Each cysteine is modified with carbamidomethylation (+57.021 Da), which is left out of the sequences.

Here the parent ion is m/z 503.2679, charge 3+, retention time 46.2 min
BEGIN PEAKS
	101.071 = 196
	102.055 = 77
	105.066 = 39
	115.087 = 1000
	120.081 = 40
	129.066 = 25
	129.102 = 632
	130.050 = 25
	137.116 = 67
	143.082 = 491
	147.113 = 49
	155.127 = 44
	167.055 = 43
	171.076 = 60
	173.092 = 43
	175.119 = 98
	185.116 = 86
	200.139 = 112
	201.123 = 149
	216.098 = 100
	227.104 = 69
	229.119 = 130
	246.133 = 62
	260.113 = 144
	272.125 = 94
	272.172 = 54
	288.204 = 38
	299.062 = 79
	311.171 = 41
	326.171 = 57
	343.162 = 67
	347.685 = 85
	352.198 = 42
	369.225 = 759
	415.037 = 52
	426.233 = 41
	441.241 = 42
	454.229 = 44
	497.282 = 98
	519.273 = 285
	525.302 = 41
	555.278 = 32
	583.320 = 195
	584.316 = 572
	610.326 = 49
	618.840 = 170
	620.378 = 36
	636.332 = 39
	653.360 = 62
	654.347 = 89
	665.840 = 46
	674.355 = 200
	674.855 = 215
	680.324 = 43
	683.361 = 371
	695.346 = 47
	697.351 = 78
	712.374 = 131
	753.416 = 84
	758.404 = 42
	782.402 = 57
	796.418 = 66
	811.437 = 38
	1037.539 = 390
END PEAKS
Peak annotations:
175.12	y1
272.17	y2
369.23	y3
185.12	y3 2+
497.28	y4
584.32	y5
712.37	y6
811.44	y7
1037.54	y9
519.27	y9 2+
583.32	y10 2+
618.84	y11 2+
683.36	y12 2+
143.08	b1
272.13	b2
343.16	b3
697.35	b6
796.42	b7
352.20	y3-NH3
695.35	y6-NH3
347.69	y6-H2O 2+
610.33	y11-NH3 2+
674.36	y12-H2O 2+
454.23	b4-NH3
680.32	b6-NH3
115.09	a1
200.14	AK internal
201.12	EV-CO internal
216.10	QS internal
227.10	PE internal
229.12	EV internal
326.17	PEV internal
426.23	EAKP internal
101.07	imm Q
102.06	imm E
674.86	y12-H2O 2+ 13C
Suggested sequence: (+43.01)-VEAKPEVQSQPPR (confidence 0.99)
Mods: carbamylation on the N-terminus
Theoretical neutral mass: 1506.7791 Da
Precursor mass error: +1.9 ppm
Bond coverage: 11 of 12
Residues whose order the peaks leave open: P5-E6

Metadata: Sample from Homo sapiens. Experimental condition: material: cells; strain: 143B.TK- and its rho0 derivative (mixed); method: SILAC labelling, Q Exactive; silac mix: rho0 cells versus parental 143B.TK- cells. Enzyme: trypsin. The spectra were recorded with HCD fragmentation.